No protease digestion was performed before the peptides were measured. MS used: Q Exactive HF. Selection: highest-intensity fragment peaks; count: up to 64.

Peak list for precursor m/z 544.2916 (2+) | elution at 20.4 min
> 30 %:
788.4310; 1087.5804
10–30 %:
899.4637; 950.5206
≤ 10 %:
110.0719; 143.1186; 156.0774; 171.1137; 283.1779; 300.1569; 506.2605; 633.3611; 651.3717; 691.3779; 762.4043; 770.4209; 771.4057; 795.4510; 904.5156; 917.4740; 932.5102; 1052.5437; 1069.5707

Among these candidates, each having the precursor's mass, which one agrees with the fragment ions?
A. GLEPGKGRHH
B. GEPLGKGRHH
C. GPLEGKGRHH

It is A, GLEPGKGRHH. The b and y ion matches total 9 for A, 5 for B and 5 for C.

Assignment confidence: 0.99
Matched peaks: 110.07 is imm H | 143.12 is a2 | 156.08 is y1 | 171.11 is b2 | 283.18 is int(PGK) | 300.16 is b3 | 506.26 is y4 | 633.36 is int(PGKGRH) | 691.38 is y6 | 771.41 is y7-17 | 788.43 is y7 | 795.45 is b8 | 899.46 is y8-18 | 904.52 is a9 | 917.47 is y8 | 932.51 is b9 | 1087.58 is precursor